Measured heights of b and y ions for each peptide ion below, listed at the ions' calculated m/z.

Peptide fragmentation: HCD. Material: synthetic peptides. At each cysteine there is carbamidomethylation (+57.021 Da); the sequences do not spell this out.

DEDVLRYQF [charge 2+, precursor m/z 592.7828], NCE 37
166.086 23 y1
245.077 84 b2
294.145 4 y2
360.104 92 b3
457.208 3 y3
459.172 7 b4
572.256 2 b5
613.309 42 y4
726.393 100 y5
728.357 24 b6
825.462 51 y6
891.421 6 b7
940.489 93 y7
1019.479 8 b8

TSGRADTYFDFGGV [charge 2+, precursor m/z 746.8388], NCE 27
118.086 25 y1
175.108 31 y2
189.087 6 b2
232.129 41 y3
379.198 35 y4
402.210 4 b4
426.696 5 b8++
473.247 3 b5
494.225 13 y5
500.230 5 b9++
557.744 66 b10++
588.274 16 b6
631.278 11 b11++
641.293 11 y6
659.789 17 b12++
688.299 14 b13++
689.321 15 b7
804.356 3 y7
852.385 43 b8
999.453 42 b9
1114.480 100 b10
1261.548 36 b11
1304.591 3 y12
1318.570 15 b12
1375.591 10 b13

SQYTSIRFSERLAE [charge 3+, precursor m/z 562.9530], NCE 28
148.060 2 y1
216.098 23 b2
379.161 1 b3
504.267 2 y8++
560.809 2 y9++
604.325 8 y10++
654.849 28 y11++
736.381 100 y12++
800.410 1 y13++

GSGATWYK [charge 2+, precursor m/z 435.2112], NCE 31
145.061 49 b2
147.113 34 y1
202.082 4 b3
273.119 4 b4
310.176 76 y2
334.674 1 y5++
406.701 2 y7++
496.255 37 y3
597.303 59 y4
668.340 31 y5
725.362 100 y6

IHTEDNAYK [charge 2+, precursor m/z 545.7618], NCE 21
147.113 5 y1
251.150 69 b2
310.176 3 y2
352.198 7 b3
391.177 1 b7++
481.241 1 b4
489.220 72 y8++
495.256 7 y4
596.267 3 b5
610.283 2 y5
739.326 8 y6
781.348 6 b7
840.373 100 y7
944.411 5 b8
977.432 2 y8

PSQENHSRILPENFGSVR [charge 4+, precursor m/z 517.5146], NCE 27
175.119 5 y1
181.113 1 y3++
185.092 3 b2
274.187 5 y2
283.158 16 y5++
313.151 2 b3
340.180 2 y6++
347.151 2 b6++
361.219 19 y3
388.204 16 b10+++
418.241 100 y4
420.555 8 b11+++
442.193 2 b4
453.227 4 y8++
463.569 25 b12+++
468.718 5 b8++
501.583 34 b13+++
525.260 12 b9++
542.622 1 y14+++
550.606 4 b14+++
565.309 31 y5
566.311 8 y10++
581.802 46 b10++
628.322 1 y16+++
630.328 2 b11++
644.362 1 y11++
657.333 13 y17+++
679.352 21 y6
687.878 3 y12++
694.849 49 b12++
751.871 86 b13++
756.408 1 y13++
808.395 2 y7
905.448 2 y8
1162.596 7 b10

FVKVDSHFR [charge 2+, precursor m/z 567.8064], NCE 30
175.119 24 y1
247.144 13 b2
322.187 4 y2
375.239 3 b3
380.690 3 y6++
444.738 100 y7++
459.246 7 y3
474.307 10 b4
494.272 20 y8++
546.278 28 y4
589.334 3 b5
661.305 49 y5
760.374 68 y6
813.425 3 b7
888.469 62 y7

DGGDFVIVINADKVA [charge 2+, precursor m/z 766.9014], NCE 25
173.056 4 b2
189.123 15 y2
230.077 8 b3
317.218 8 y3
345.104 36 b4
432.245 10 y4
492.173 51 b5
503.282 9 y5
591.241 83 b6
617.325 45 y6
672.843 5 b13++
704.325 52 b7
730.409 42 y7
803.393 40 b8
829.478 63 y8
916.477 16 b9
942.562 100 y9
1041.630 32 y10
1101.557 8 b11
1188.699 9 y11
1216.584 7 b12
1344.679 10 b13

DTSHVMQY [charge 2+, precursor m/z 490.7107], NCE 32
182.081 78 y1
217.082 7 b2
310.140 3 y2
336.145 2 b6++
441.173 71 b4
540.241 100 b5
671.282 40 b6
764.340 2 y6
799.340 9 b7

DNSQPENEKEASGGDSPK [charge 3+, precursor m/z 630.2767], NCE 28
230.077 14 b2
244.166 2 y2
317.109 8 b3
331.198 2 y3
445.168 3 b4
488.241 1 y10++
560.267 3 y6
609.784 4 y12++
647.299 5 y7
674.305 2 y13++
718.337 3 y8
722.831 100 y14++
786.860 4 y15++
830.376 18 y16++
847.379 3 y9

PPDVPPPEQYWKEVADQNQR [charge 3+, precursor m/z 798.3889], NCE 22
175.119 6 y1
310.140 17 b3
409.208 64 b4
506.261 6 b5
544.278 11 y9++
545.279 42 y4
637.318 5 y10++
660.306 19 y5
718.849 6 y11++
731.343 30 y6
782.378 18 b13++
782.879 31 y12++
829.409 6 b8
830.411 20 y7
831.912 18 b14++
867.430 7 b15++
924.944 47 b16++
944.453 13 y15++
957.468 8 b9
959.454 23 y8
992.979 100 y16++
1042.513 17 y17++
1087.549 7 y9
1100.027 6 y18++
1120.531 12 b10
1148.553 8 y19++
1306.610 8 b11

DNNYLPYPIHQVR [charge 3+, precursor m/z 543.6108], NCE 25
175.119 1 y1
230.077 18 b2
270.156 2 y4++
344.120 12 b3
375.224 26 y6++
402.246 3 y3
456.756 11 y7++
505.283 100 y8++
507.183 9 b4
539.305 6 y4
561.825 53 y9++
620.267 3 b5
643.356 13 y10++
652.389 2 y5
700.378 13 y11++
749.442 35 y6
912.505 2 y7
1009.558 15 y8

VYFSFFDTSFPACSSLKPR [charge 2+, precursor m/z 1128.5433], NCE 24
263.139 16 b2
272.172 44 y2
400.267 12 y3
410.207 9 b3
497.239 10 b4
687.415 10 y6
733.359 7 y13++
806.893 8 y14++
880.427 11 y15++
906.403 14 b7
918.483 6 y8
923.943 18 y16++
997.477 38 y17++
1007.451 10 b8
1015.535 100 y9
1079.009 8 y18++
1162.604 15 y10
1249.636 24 y11
1350.683 29 y12
1465.710 29 y13
1612.779 26 y14
1759.847 9 y15

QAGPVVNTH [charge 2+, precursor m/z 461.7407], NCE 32
156.077 100 y1
200.103 21 b2
257.124 45 y2
333.682 32 y6++
362.193 5 y7++
371.167 54 y3
453.246 19 b5
470.236 76 y4
569.304 31 y5
666.357 16 y6
723.378 26 y7
794.416 6 y8